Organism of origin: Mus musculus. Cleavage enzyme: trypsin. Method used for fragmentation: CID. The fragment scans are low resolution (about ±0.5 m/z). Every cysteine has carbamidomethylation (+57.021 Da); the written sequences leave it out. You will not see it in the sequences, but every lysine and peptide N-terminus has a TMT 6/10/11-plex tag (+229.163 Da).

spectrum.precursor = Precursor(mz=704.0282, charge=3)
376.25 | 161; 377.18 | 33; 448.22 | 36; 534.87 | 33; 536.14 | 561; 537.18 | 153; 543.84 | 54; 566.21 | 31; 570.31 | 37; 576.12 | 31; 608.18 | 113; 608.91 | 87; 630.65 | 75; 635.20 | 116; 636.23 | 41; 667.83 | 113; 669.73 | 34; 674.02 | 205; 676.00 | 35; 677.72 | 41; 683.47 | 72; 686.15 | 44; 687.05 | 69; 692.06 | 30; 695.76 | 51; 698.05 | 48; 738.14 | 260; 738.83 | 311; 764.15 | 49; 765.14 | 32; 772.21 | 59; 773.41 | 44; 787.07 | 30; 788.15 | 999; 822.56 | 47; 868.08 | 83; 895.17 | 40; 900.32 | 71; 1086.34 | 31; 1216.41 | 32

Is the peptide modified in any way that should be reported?
Modifications to report: none.

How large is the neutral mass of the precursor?
2109.063 Da, found by subtracting 1.00728 from the m/z and multiplying the difference by 3.

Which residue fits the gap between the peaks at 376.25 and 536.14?
Subtraction gives 159.89, which matches the residue mass of cysteine (C) with carbamidomethylation (160.03).

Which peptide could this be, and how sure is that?
QDSLVQWEMEVCK
Probability correct: 99%

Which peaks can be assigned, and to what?
- y1, 376.25
- y2, 536.14
- y3, 635.20
- y4, 764.15
- y5, 895.17
- y5(2+), 448.22
- y8(2+), 669.73
- b5, 772.21
- b6, 900.32
- b7, 1086.34
- b7(2+), 543.84
- b8(2+), 608.18
- b9(2+), 674.02
- b10(2+), 738.83
- b11(2+), 788.15
- b12(2+) or y12-18(2+), 868.08
- parent-18(3+), 698.05
- y1+i, 377.18
- y2+i, 537.18
- y3+i, 636.23